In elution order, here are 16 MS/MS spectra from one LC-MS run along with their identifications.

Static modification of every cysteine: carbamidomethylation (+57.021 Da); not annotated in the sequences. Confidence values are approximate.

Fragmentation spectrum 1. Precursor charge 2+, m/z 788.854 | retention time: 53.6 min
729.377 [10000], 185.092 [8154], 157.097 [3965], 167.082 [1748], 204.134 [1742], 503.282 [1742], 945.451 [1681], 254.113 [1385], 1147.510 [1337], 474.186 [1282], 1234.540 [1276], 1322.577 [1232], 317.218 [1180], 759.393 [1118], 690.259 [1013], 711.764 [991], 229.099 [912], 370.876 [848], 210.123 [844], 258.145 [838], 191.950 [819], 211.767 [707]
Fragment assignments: 729.377 [y7] | 185.092 [internal PS] | 157.097 [internal PS-CO] | 167.082 [internal PS-H2O] | 204.134 [y2] | 503.282 [y5] | 945.451 [y9] | 1147.510 [y11] | 1234.540 [y12] | 317.218 [y3]
Peptide matches: {"GTPSSSDSEPEGELGK": "90%"}
Mods: none | Residues the ladder does not order: G1-S4, S6-D7, S8-E9, P10-E11, G12-E13, G15-K16

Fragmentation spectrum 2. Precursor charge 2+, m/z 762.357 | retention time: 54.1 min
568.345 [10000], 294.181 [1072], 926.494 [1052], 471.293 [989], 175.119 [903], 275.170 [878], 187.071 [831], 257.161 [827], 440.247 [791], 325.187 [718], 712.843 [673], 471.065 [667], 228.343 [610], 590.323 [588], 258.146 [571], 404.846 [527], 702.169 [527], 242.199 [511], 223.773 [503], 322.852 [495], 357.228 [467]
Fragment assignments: 568.345 [y5] | 294.181 [internal PPV] | 926.494 [y8] | 471.293 [y4] | 275.170 [y2] | 187.071 [b2] | 257.161 [y2-H2O] | 325.187 [internal PVQ] | 258.146 [y2-NH3]
Peptide matches: {"GEM[Oxidation]TYTQEPPVQK": "90%"}
Mods: oxidation on M3 | Residues the ladder does not order: G1-E2, M3-Y5, T6-E8, P10-V11, Q12-K13

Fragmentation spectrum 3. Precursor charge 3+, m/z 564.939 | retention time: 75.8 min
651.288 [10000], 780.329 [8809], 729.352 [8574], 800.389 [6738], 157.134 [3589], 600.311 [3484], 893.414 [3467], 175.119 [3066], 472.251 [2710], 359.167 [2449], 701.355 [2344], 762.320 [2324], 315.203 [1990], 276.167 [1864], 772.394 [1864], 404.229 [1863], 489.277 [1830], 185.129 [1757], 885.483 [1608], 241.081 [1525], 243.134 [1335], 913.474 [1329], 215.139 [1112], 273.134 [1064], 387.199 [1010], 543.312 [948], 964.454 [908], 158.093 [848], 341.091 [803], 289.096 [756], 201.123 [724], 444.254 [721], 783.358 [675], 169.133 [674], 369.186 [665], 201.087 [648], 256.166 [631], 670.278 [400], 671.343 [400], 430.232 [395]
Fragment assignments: 651.288 [y5] | 780.329 [y6] | 729.352 [b6] | 800.389 [b7] | 157.134 [internal AL-CO] | 600.311 [b5] | 893.414 [y7] | 175.119 [y1] | 472.251 [b4] | 359.167 [b3] | 701.355 [a6] | 762.320 [y6-H2O] | 276.167 [y2] | 772.394 [a7] | 404.229 [y3] | 185.129 [internal AL] | 885.483 [a8] | 243.134 [internal LE] | 913.474 [b8] | 215.139 [internal LE-CO] | 387.199 [y3-NH3] | 964.454 [y8] | 158.093 [y1-NH3] | 289.096 [internal CQ] | 444.254 [a4] | 783.358 [b7-NH3] | 201.087 [internal EA]
Peptide matches: {"SRDIQEALESCQTR": "99%"}
Mods: only the fixed ones | Residues the ladder does not order: S1-D3, S10-C11

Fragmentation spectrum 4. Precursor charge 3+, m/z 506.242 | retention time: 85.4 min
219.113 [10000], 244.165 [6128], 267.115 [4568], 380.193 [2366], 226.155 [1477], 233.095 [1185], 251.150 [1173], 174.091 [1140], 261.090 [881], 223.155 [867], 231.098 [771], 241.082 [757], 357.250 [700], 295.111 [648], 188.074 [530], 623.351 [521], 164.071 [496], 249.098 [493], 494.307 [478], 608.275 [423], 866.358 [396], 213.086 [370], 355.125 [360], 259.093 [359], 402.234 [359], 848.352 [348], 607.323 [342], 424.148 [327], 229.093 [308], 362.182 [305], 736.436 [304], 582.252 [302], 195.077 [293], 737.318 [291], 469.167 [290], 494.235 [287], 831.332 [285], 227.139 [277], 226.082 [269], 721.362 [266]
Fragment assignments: 244.165 [y2] | 267.115 [a2] | 380.193 [internal LEH] | 226.155 [y2-H2O] | 357.250 [y3] | 295.111 [b2] | 623.351 [y5] | 494.307 [y4] | 424.148 [b3] | 362.182 [internal LEH-H2O] | 736.436 [y6] | 494.235 [internal NLEH] | 227.139 [y2-NH3]
Peptide matches: {"YMEENNLEHIPK": "99%"}
Mods: none | Residues the ladder does not order: Y1-M2, E4-N6, P11-K12

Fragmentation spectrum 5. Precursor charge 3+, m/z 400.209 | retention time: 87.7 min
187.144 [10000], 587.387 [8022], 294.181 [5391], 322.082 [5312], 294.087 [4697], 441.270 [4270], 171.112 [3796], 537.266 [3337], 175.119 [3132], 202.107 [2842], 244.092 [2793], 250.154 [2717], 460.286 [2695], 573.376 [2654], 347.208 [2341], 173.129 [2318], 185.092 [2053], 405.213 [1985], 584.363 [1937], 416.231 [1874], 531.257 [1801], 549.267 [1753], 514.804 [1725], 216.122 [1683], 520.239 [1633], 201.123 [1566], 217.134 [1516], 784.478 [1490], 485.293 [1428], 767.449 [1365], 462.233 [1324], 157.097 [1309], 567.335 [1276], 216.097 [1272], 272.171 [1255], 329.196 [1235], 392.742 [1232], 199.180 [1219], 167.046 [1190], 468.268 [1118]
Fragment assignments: 294.181 [y2] | 537.266 [y4] | 347.208 [b3] | 405.213 [y3-H2O] | 531.257 [b5-H2O] | 549.267 [b5] | 520.239 [y4-NH3] | 462.233 [b4] | 329.196 [b3-H2O]
Peptide matches: {"KFADSLNEFK": "99%"}
Mods: none | Residues the ladder does not order: K1-A3, N7-E8, F9-K10

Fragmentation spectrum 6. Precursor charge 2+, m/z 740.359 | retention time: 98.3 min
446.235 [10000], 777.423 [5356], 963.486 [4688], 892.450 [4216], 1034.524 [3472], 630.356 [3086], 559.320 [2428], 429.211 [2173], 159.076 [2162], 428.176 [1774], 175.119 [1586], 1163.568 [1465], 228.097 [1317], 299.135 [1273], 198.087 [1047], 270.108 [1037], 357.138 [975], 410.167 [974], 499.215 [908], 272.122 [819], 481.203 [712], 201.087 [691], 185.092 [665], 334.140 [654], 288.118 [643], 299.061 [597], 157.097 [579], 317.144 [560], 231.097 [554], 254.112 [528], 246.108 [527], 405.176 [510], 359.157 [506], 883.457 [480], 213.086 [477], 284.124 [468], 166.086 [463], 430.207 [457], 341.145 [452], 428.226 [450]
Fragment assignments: 446.235 [y4] | 777.423 [y7] | 963.486 [y9] | 892.450 [y8] | 1034.524 [y10] | 630.356 [y6] | 559.320 [y5] | 429.211 [y4-NH3] | 159.076 [b2] | 428.176 [b5-H2O] | 175.119 [y1] | 1163.568 [y11] | 228.097 [internal SGT-H2O] | 299.135 [b4-H2O] | 198.087 [b3-H2O] | 270.108 [internal GTE-H2O] | 499.215 [b6-H2O] | 272.122 [internal EAA] | 201.087 [internal EA] | 185.092 [internal PS] | 334.140 [internal ADF] | 288.118 [internal GTE] | 157.097 [internal PS-CO] | 317.144 [b4] | 231.097 [internal TE] | 254.112 [internal EAA-H2O] | 246.108 [internal SGT] | 405.176 [internal AADF] | 359.157 [internal GTEA] | 213.086 [internal TE-H2O] | 428.226 [y4-H2O]
Peptide matches: {"ASGTEAADFALPSSR": "99%"}
Mods: none | Residues the ladder does not order: A1-S2, G3-T4, P12-S14

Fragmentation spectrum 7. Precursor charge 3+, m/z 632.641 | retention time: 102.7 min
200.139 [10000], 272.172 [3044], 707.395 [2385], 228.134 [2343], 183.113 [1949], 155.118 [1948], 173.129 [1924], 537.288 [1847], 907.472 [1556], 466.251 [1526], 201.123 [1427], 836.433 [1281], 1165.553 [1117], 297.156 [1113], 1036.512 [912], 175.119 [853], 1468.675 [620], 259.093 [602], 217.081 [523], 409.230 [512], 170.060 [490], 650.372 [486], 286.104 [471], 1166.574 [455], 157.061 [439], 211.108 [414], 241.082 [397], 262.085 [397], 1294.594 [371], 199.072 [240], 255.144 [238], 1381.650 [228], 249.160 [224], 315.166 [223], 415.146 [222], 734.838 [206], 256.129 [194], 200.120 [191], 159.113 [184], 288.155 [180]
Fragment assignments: 200.139 [a2] | 272.172 [y2] | 707.395 [y7] | 228.134 [b2] | 183.113 [internal IS-H2O] | 173.129 [internal IS-CO] | 537.288 [y5] | 907.472 [y9] | 466.251 [y4] | 201.123 [internal IS] | 836.433 [y8] | 1165.553 [y11] | 297.156 [b3-H2O] | 1036.512 [y10] | 175.119 [y1] | 1468.675 [y14] | 259.093 [internal EE] | 217.081 [internal SE] | 409.230 [y3] | 650.372 [y6] | 211.108 [b2-NH3] | 241.082 [internal EE-H2O] | 1294.594 [y12] | 199.072 [internal SE-H2O] | 255.144 [y2-NH3] | 315.166 [b3] | 734.838 [y14 2+] | 288.155 [internal SLS]
Peptide matches: {"NISLSSEEEAEGLAGHPR": "99%"}
Mods: none | Residues the ladder does not order: N1-I2

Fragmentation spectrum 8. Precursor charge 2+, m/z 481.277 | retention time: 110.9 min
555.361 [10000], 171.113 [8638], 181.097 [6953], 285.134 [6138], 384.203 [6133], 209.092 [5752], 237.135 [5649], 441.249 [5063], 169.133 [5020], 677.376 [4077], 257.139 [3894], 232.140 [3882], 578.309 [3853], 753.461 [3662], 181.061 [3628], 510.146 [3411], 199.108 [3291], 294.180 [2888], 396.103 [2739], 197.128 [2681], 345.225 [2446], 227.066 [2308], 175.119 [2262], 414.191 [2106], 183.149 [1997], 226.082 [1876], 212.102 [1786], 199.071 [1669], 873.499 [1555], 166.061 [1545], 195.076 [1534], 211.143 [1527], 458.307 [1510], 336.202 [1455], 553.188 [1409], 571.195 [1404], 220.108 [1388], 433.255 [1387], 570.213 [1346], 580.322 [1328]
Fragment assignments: 555.361 [y5] | 181.097 [a2] | 209.092 [b2] | 232.140 [y2] | 753.461 [y7] | 345.225 [y3] | 175.119 [y1] | 458.307 [y4]
Peptide matches: {"[Gln->pyro-Glu]-QPPTPLLGR": "99%"}
Mods: cyclisation to pyroglutamate on the N-terminus | Residues the ladder does not order: Q1-P2, P3-T4

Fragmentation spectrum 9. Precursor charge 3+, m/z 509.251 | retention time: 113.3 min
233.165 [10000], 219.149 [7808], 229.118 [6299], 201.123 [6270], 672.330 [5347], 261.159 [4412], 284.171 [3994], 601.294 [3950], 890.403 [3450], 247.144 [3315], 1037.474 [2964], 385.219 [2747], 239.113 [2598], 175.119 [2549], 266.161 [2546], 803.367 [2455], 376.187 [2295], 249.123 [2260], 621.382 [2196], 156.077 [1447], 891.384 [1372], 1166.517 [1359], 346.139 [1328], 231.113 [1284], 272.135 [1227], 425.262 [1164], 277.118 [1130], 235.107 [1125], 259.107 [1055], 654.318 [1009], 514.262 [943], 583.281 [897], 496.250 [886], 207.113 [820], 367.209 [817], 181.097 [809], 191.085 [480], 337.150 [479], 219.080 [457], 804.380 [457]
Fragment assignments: 233.165 [a2] | 219.149 [internal FV-CO] | 229.118 [internal VE] | 201.123 [internal VE-CO] | 672.330 [y6] | 261.159 [b2] | 284.171 [y2] | 601.294 [y5] | 890.403 [y8] | 247.144 [internal FV] | 1037.474 [y9] | 385.219 [y3] | 239.113 [internal TH] | 266.161 [y2-H2O] | 803.367 [y7] | 376.187 [internal FVE] | 249.123 [y4-NH3 2+] | 1166.517 [y10] | 277.118 [internal EF] | 235.107 [internal FS] | 259.107 [internal EF-H2O] | 654.318 [y6-H2O] | 514.262 [y4] | 583.281 [y5-H2O] | 496.250 [y4-H2O] | 207.113 [internal FS-CO] | 367.209 [y3-H2O] | 191.085 [internal SM-CO] | 219.080 [internal SM]
Peptide matches: {"IFVEFSMASETHK": "99%"}
Mods: none | Residues the ladder does not order: I1-F2, H12-K13

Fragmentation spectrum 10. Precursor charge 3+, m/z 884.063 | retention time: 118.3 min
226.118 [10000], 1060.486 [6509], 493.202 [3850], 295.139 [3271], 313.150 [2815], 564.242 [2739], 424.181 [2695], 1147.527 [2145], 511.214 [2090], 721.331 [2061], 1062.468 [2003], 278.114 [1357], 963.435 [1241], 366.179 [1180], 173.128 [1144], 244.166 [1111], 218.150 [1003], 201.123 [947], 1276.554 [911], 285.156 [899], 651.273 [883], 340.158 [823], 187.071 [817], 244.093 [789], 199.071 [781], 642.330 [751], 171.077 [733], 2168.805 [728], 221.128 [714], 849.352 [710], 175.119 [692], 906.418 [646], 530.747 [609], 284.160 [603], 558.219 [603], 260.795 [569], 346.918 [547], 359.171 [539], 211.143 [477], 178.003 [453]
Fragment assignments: 226.118 [internal PQ] | 1060.486 [y10] | 493.202 [b5-H2O] | 295.139 [internal SPQ-H2O] | 313.150 [internal SPQ] | 564.242 [b6-H2O] | 424.181 [b4] | 1147.527 [y11] | 511.214 [b5] | 721.331 [y6] | 278.114 [b3-H2O] | 963.435 [y9] | 218.150 [y2] | 201.123 [y2-NH3] | 1276.554 [y12] | 651.273 [b7-H2O] | 187.071 [internal GE] | 244.093 [internal GEG] | 199.071 [b2] | 171.077 [a2] | 906.418 [y8] | 530.747 [y10 2+]
Peptide matches: {"[Gln->pyro-Glu]-QSPQSASLTFGEGTESPGGQSCQQAK": "90%"}
Mods: cyclisation to pyroglutamate on the N-terminus | Residues the ladder does not order: Q1-S2, P3-Q4, A6-T14, G19-Q20, S21-Q24, A25-K26

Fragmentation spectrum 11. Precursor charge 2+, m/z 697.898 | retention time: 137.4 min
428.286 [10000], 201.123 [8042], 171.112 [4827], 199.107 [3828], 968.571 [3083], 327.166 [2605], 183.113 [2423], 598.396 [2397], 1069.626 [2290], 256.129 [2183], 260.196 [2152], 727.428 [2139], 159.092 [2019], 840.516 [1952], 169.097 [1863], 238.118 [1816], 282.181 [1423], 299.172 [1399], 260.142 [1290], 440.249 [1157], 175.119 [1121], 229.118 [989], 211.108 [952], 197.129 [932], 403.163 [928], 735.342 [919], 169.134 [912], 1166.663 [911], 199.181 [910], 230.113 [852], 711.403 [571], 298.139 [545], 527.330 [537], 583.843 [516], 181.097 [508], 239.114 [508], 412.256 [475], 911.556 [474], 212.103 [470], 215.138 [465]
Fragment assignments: 428.286 [y4] | 201.123 [a2] | 171.112 [internal GL] | 199.107 [internal PT] | 968.571 [y10] | 327.166 [internal PTGA] | 598.396 [y6] | 1069.626 [y11] | 256.129 [internal PTG] | 260.196 [y2] | 727.428 [y7] | 840.516 [y8] | 169.097 [internal PA] | 238.118 [internal PTG-H2O] | 282.181 [internal LPA] | 440.249 [internal PTGAL] | 229.118 [b2] | 211.108 [b2-H2O] | 197.129 [internal VP] | 169.134 [internal VP-CO] | 1166.663 [y12] | 230.113 [internal TGA] | 583.843 [y12 2+] | 181.097 [internal PT-H2O] | 911.556 [y9] | 212.103 [internal TGA-H2O]
Peptide matches: {"EVPTGALEGLPALK": "99%"}
Mods: none | Residues the ladder does not order: E1-V2, G9-L10, P11-A12, L13-K14

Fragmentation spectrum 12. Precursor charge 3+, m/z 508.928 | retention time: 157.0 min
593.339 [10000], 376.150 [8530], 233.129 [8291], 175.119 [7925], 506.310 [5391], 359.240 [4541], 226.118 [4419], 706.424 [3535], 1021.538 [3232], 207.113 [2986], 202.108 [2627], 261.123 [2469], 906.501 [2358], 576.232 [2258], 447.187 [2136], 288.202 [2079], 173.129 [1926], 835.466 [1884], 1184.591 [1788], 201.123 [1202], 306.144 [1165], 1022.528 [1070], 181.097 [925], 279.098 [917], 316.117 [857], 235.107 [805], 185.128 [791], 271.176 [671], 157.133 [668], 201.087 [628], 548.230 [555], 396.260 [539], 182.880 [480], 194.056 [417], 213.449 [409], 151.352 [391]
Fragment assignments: 593.339 [y5] | 376.150 [internal PYD] | 233.129 [internal PY-CO] | 175.119 [y1] | 506.310 [y4] | 359.240 [y3] | 226.118 [b3-H2O] | 706.424 [y6] | 1021.538 [y9] | 207.113 [internal SF-CO] | 261.123 [internal PY] | 906.501 [y8] | 576.232 [internal PYDAE] | 447.187 [internal PYDA] | 288.202 [y2] | 173.129 [internal LS-CO] | 835.466 [y7] | 1184.591 [y10] | 201.123 [internal LS] | 306.144 [internal SFA] | 279.098 [internal YD] | 235.107 [internal SF] | 185.128 [internal AL] | 271.176 [y2-NH3] | 157.133 [internal AL-CO] | 201.087 [internal AE]
Peptide matches: {"GSVPYDAELSFALR": "99%"}
Mods: none | Residues the ladder does not order: G1-P4

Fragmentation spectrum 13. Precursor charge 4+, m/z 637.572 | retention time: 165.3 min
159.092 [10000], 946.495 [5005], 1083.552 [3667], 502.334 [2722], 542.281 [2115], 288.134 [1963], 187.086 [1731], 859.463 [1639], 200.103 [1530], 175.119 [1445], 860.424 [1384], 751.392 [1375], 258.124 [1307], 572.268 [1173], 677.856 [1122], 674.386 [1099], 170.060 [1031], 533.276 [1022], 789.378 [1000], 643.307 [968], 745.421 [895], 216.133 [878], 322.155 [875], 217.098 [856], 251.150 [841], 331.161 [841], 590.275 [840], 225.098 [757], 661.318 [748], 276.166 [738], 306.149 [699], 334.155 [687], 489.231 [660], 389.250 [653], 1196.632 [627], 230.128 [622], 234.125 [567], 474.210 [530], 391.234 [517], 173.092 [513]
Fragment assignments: 159.092 [imm W] | 946.495 [y9] | 1083.552 [y10] | 502.334 [y4] | 542.281 [y10 2+] | 859.463 [y8] | 200.103 [internal AQ] | 175.119 [y1] | 751.392 [y14 2+] | 258.124 [internal AW] | 572.268 [b6-H2O] | 677.856 [y13 2+] | 674.386 [y6] | 533.276 [y10-H2O 2+] | 789.378 [b8] | 643.307 [b7-H2O] | 745.421 [y7] | 216.133 [b2] | 322.155 [b7-H2O 2+] | 251.150 [internal IH] | 331.161 [b3] | 590.275 [b6] | 225.098 [internal HS] | 661.318 [b7] | 276.166 [y2] | 334.155 [internal WF] | 489.231 [b5] | 389.250 [y3] | 1196.632 [y11] | 230.128 [internal AW-CO] | 173.092 [internal AT]
Peptide matches: {"SKDSATAQAWFSAIHSNAGDLLTR": "99%"}
Mods: none | Residues the ladder does not order: S1-K2, S4-A5, A9-W10, S12-A13, G19-D20

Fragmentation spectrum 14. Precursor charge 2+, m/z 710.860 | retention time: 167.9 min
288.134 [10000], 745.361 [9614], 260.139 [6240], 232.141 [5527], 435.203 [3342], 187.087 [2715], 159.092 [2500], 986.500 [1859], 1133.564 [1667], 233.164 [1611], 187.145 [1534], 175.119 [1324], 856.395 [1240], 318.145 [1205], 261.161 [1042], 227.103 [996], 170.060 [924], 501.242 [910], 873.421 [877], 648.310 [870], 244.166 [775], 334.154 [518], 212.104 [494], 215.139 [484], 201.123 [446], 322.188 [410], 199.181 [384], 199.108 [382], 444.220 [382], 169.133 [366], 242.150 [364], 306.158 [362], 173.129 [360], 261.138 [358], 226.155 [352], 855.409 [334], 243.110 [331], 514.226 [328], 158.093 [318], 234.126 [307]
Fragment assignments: 288.134 [b2] | 745.361 [y7] | 260.139 [a2] | 232.141 [y2] | 435.203 [b3] | 159.092 [imm W] | 986.500 [y9] | 1133.564 [y10] | 233.164 [internal FL-CO] | 175.119 [y1] | 856.395 [y8-NH3] | 261.161 [internal FL] | 501.242 [y5] | 873.421 [y8] | 648.310 [y6] | 334.154 [internal WF] | 444.220 [y4] | 242.150 [internal LQ] | 306.158 [internal WF-CO] | 855.409 [y8-H2O] | 514.226 [internal PFGPD] | 158.093 [y1-NH3]
Peptide matches: {"TWFLQPFGPDGR": "90%"}
Mods: none | Residues the ladder does not order: T1-W2, P9-D10

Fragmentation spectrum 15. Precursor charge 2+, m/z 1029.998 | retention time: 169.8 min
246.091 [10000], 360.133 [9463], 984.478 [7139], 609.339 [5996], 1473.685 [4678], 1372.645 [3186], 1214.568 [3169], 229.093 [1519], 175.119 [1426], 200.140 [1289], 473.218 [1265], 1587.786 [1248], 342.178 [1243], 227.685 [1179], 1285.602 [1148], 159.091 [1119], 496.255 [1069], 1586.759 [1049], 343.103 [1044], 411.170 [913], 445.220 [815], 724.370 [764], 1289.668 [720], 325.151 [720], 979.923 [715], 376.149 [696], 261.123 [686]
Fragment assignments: 246.091 [b2] | 360.133 [b3] | 984.478 [y8] | 609.339 [y5] | 1473.685 [y13] | 1372.645 [y12] | 1214.568 [y10] | 229.093 [internal NN] | 175.119 [y1] | 473.218 [b4] | 342.178 [internal NNI] | 1285.602 [y11] | 496.255 [y4] | 1586.759 [y14] | 343.103 [b3-NH3] | 445.220 [a4] | 724.370 [y6] | 376.149 [internal PYD] | 261.123 [internal PY]
Peptide matches: {"MNNILTSATEPYDLSFSR": "99%"}
Mods: none | Residues the ladder does not order: M1-N2, T9-E10, P11-Y12, S15-S17

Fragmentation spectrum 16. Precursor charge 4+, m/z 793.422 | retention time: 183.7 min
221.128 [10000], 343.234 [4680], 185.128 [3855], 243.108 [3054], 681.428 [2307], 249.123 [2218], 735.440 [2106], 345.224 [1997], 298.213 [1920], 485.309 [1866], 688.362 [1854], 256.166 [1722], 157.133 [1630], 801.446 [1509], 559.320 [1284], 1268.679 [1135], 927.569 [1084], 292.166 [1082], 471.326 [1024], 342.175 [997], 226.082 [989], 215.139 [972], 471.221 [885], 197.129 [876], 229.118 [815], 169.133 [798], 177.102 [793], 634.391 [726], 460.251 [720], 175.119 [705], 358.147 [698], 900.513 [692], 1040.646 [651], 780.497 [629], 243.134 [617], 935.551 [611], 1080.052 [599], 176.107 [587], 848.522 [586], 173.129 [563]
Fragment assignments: 185.128 [b2] | 345.224 [y3] | 688.362 [y6] | 256.166 [b3] | 157.133 [a2] | 801.446 [y7] | 559.320 [y5] | 342.175 [internal AAQA] | 460.251 [y4] | 175.119 [y1] | 900.513 [y8]
Peptide matches: {"LAALAAQAFPERPHENAQLELVLEVDGLR": "90%"}
Mods: none | Residues the ladder does not order: L1-A2, L4-L21, G27-L28

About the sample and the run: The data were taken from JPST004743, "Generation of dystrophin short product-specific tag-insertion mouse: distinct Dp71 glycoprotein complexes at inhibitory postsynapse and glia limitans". The sample was taken from Mus musculus. Enzyme used for proteolysis: trypsin. Which instrument and fragmentation? Q Exactive and HCD.